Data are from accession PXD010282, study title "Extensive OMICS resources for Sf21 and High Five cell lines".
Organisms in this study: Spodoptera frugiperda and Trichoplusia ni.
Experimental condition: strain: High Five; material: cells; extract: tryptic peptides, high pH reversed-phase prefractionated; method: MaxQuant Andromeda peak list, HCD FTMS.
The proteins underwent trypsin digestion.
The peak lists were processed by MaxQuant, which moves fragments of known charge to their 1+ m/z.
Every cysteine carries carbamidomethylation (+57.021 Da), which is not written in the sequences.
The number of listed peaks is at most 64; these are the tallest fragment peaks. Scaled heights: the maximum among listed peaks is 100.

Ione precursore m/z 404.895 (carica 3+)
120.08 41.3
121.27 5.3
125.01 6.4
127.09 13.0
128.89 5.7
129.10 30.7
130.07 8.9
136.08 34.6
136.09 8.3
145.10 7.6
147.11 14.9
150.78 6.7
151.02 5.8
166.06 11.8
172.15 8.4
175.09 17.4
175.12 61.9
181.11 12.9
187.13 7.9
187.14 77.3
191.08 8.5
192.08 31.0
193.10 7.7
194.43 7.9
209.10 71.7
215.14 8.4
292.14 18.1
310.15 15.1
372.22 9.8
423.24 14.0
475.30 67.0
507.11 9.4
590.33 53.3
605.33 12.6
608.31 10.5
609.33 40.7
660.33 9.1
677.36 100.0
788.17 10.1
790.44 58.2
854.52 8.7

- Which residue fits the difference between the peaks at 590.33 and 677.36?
  A difference of 87.03 is observed; it matches serine (S), residue mass 87.03.

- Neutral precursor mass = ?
  From (m/z − 1.00728) × 3 we get 1211.663 Da.

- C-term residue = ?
  R, that is, arginine.

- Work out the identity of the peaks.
  677.36 [y6], 187.14 [int(TI-CO)], 209.10 [b2], 475.30 [y4], 175.12 [y1], 790.44 [y7], 590.33 [y5], 292.14 [b3-H2O], 310.15 [b3], 423.24 [b4], 181.11 [a2], 660.33 [y6-NH3], 215.14 [int(TI)]

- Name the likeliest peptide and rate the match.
  #1 AHTILSDATKR | 0.99